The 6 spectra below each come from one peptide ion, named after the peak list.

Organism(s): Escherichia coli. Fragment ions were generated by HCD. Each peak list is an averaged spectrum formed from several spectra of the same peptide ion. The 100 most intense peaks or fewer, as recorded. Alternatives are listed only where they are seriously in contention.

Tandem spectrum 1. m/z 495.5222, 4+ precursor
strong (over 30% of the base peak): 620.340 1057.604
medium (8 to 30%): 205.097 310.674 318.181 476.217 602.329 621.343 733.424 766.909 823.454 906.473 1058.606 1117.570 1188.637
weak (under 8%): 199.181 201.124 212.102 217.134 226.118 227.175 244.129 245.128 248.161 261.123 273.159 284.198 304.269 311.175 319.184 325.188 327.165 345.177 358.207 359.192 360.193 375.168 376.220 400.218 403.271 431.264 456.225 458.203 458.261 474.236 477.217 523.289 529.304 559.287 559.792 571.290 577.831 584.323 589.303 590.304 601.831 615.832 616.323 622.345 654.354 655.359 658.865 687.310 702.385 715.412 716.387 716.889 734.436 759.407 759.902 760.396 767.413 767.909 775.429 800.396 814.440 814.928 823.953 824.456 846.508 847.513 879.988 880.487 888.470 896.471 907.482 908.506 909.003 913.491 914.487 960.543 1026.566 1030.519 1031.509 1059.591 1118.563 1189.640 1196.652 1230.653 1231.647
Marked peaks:
int. LL-CO 199.181
b2 205.097
int. PN 212.102
int. PF-CO 217.134
int. LL 227.175
int. DK 244.129
int. PF 245.128
y2 248.161
int. GLL 284.198
y5^2+ 310.674
y5^2+ iso1 311.175
b3 318.181
b3 iso1 319.184
int. PNL 325.188
int. TDK-H2O 327.165
int. TDK 345.177
y3-H2O 358.207
y3-NH3 359.192
y3-NH3 iso1 360.193
y3 376.220
a4 403.271
b4 431.264
int. LTDK 458.261
int. PFQT 474.236
y4 523.289
y9^2+ 529.304
y5-H2O 602.329
y5 620.340
y5 iso1 621.343
y5 iso2 622.345
y6-H2O 715.412
y6 733.424
y6 iso1 734.436
b7 775.429
y7 846.508
y7 iso1 847.513
y8 960.543
y9 1057.604
y9 iso1 1058.606
Hits:
#1 FGLLTDKM[Oxidation]PNLLPFQTK (confidence 0.98)

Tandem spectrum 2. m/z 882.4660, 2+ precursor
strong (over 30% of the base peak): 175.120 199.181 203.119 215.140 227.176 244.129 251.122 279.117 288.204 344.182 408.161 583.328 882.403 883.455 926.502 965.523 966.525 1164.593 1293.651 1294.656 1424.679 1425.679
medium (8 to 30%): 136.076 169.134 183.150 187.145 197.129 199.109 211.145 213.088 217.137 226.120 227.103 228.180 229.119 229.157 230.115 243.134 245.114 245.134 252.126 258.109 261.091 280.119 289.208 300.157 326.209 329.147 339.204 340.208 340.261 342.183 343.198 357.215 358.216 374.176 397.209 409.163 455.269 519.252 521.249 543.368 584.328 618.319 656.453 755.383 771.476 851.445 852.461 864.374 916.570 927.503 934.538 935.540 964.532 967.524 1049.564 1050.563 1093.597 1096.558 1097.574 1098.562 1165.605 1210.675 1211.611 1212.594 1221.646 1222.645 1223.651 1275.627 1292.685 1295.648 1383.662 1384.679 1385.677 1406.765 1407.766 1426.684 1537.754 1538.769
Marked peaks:
imm. Y 136.076
y1 175.120
a2 199.181
b2 227.176
b2 iso1 228.180
y2 288.204
int. DIA 300.157
b3 340.261
int. LLM 358.216
int. LME 374.176
y5 543.368
y6 656.453
y7 771.476
y8 934.538
y8 iso1 935.540
y9 1049.564
y9 iso1 1050.563
y10 1164.593
y10 iso1 1165.605
y11-H2O 1275.627
y11 1293.651
y11 iso1 1294.656
y11 iso2 1295.648
y12 1424.679
y12 iso1 1425.679
y12 iso2 1426.684
y13 1537.754
y13 iso1 1538.769
Hits:
#1 ILLMEDDYDIAALLR (confidence 0.99)

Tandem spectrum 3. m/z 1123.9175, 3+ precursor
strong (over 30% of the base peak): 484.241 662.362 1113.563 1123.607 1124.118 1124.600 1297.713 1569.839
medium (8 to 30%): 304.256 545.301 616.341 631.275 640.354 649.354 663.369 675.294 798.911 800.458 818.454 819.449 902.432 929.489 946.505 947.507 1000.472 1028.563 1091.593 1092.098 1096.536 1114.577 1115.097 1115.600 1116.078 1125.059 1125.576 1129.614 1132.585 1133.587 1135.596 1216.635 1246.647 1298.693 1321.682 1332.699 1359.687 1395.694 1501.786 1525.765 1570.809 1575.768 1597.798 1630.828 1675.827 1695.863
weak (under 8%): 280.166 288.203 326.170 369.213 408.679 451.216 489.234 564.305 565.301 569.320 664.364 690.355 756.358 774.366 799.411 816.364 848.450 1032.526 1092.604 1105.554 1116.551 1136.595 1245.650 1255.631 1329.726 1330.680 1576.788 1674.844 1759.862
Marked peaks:
y2 288.203
y5 662.362
y5 iso1 663.369
y5 iso2 664.364
b14^2+ 798.911
b14^2+ iso1 799.411
y7 818.454
y7 iso1 819.449
b15^2+ 848.450
y8-NH3 929.489
y8 946.505
y8 iso1 947.507
y9 1132.585
y9 iso1 1133.587
b10 1135.596
b10 iso1 1136.595
y10 1245.650
y10 iso1 1246.647
b11 1321.682
y11 1332.699
b13 1525.765
y13 1575.768
y13 iso1 1576.788
y14 1674.844
y14 iso1 1675.827
b15 1695.863
Hits:
#1 LRPSPVDEAK[Acetyl]WGFAVVENSLWQGVPNYLR (confidence 0.90)

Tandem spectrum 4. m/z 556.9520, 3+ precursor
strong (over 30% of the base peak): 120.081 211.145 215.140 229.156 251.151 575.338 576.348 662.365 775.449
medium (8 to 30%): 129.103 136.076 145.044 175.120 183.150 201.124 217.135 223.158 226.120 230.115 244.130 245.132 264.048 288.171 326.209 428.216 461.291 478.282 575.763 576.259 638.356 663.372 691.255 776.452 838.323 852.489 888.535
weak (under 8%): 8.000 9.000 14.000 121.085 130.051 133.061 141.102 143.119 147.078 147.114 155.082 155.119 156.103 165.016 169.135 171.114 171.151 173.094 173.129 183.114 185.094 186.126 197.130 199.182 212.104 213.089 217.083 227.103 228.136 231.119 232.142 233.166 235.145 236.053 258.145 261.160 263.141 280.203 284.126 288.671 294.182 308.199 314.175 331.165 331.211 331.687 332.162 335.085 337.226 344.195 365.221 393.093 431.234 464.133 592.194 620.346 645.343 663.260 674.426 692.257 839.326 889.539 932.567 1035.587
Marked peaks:
imm. F 120.081
imm. F iso1 121.085
y1 175.120
int. AGV 228.136
y2 232.142
y5^2+ 288.171
y5^2+ iso1 288.671
y3 331.211
y6^2+ 331.687
int. SPF 332.162
int. PFV 344.195
int. SPFV 431.234
y4 478.282
y5 575.338
y5 iso1 576.348
y6-NH3 645.343
y6 662.365
y6 iso1 663.372
y7 775.449
y7 iso1 776.452
y8 888.535
y8 iso1 889.539
Hits:
#1 AC[Dioxidation]AEAGVFLISPFVGR (confidence 0.99)

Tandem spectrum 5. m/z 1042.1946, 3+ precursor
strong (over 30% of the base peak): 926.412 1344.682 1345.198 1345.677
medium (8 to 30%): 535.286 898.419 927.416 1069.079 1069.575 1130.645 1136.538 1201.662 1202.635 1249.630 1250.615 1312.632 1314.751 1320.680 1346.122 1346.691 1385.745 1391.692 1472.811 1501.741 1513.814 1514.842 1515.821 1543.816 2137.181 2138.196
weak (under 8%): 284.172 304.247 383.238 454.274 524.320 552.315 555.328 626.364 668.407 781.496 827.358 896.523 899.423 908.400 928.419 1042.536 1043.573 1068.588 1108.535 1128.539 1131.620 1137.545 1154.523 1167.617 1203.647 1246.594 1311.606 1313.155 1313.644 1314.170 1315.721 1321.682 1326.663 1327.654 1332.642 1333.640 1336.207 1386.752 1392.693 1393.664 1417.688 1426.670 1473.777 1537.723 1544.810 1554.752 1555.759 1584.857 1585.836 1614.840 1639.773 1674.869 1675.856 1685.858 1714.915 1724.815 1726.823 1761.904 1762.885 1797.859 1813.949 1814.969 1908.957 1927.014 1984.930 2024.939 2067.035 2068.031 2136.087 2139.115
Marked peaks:
y2 284.172
y3 383.238
y4 454.274
y5 555.328
y6 668.407
y7 781.496
y8 896.523
b9-NH3 926.412
b9-NH3 iso1 927.416
b9-NH3 iso2 928.419
y10 1130.645
y11 1201.662
y12 1314.751
y13 1385.745
y13 iso1 1386.752
b14-NH3 1417.688
y14 1472.811
y15 1543.816
y15 iso1 1544.810
Hits:
#1 PIIAANM[Oxidation]DTVGTFSM[Oxidation]ASALASFDILTAVHK (confidence 0.98)

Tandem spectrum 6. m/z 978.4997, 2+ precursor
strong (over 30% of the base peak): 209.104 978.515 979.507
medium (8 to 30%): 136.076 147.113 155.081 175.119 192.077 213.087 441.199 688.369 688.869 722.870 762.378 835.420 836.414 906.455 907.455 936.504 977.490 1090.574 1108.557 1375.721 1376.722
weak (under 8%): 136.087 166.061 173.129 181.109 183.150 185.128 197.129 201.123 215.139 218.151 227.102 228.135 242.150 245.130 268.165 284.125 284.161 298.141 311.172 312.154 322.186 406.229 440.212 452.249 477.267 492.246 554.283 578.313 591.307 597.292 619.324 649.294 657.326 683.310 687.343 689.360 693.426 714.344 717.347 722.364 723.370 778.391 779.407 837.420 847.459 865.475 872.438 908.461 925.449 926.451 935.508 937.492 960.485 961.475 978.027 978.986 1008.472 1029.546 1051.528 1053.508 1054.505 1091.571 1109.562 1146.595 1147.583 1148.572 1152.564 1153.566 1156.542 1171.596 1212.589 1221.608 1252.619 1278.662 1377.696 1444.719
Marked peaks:
y1 147.113
y2-NH3 201.123
y2 218.151
int. PEA 298.141
y4 406.229
y5 477.267
y6 578.313
int. PEAIAD 597.292
y15^2+ 688.369
y15^2+ iso1 688.869
y7-H2O 689.360
y8 778.391
y8 iso1 779.407
y9 835.420
y9 iso1 836.414
y9 iso2 837.420
y10 906.455
y10 iso1 907.455
y10 iso2 908.461
y12 1090.574
y12 iso1 1091.571
y15 1375.721
y15 iso1 1376.722
Hits:
#1 [Propionyl]-NPEAIADVIAAGAETASTAK (confidence 0.99)